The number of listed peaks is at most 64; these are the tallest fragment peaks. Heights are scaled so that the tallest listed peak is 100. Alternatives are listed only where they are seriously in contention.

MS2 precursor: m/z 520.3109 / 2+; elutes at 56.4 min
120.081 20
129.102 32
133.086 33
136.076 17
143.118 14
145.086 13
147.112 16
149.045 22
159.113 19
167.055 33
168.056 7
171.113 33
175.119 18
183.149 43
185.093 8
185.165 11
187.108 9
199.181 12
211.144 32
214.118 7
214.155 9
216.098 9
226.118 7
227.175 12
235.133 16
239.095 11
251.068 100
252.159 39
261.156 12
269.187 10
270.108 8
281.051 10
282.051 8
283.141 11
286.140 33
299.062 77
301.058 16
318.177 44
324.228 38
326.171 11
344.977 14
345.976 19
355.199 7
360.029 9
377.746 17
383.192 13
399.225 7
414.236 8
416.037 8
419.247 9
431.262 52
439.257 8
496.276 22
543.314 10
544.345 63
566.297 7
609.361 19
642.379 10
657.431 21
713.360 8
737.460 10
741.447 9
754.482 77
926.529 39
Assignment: IGDPILLGNK
Confidence: 99%
Alternative assignments: -
Modifications: none | Theoretical neutral mass: 1038.6073 Da | Backbone bonds with an ion: 9 of 9 | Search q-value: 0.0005 | Taxon: Echinicola pacifica | Neutral mass: 1038.607 Da
Fragment matches:
120.081 20 n/a
129.102 32 y1-H2O
133.086 33 n/a
136.076 17 n/a
143.118 14 a2
145.086 13 n/a
147.112 16 y1
149.045 22 n/a
159.113 19 n/a
167.055 33 n/a
168.056 7 n/a
171.113 33 b2
175.119 18 n/a
183.149 43 n/a
185.093 8 n/a
185.165 11 n/a
187.108 9 n/a
199.181 12 n/a
211.144 32 n/a
214.118 7 n/a
214.155 9 n/a
216.098 9 n/a
226.118 7 n/a
227.175 12 n/a
235.133 16 n/a
239.095 11 n/a
251.068 100 n/a
252.159 39 n/a
261.156 12 y2
269.187 10 n/a
270.108 8 internal GDP
281.051 10 n/a
282.051 8 n/a
283.141 11 n/a
286.140 33 b3
299.062 77 n/a
301.058 16 n/a
318.177 44 y3
324.228 38 internal PIL
326.171 11 internal DPI
344.977 14 n/a
345.976 19 n/a
355.199 7 a4
360.029 9 n/a
377.746 17 y7++
383.192 13 b4
399.225 7 n/a
414.236 8 y4-NH3
416.037 8 n/a
419.247 9 n/a
431.262 52 y4
439.257 8 internal DPIL
496.276 22 b5
543.314 10 n/a
544.345 63 y5
566.297 7 n/a
609.361 19 b6
642.379 10 n/a
657.431 21 y6
713.360 8 n/a
737.460 10 y7-NH3
741.447 9 n/a
754.482 77 y7
926.529 39 y9

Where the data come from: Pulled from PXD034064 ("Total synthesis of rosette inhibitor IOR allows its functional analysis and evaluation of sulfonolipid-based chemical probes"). Protease: trypsin.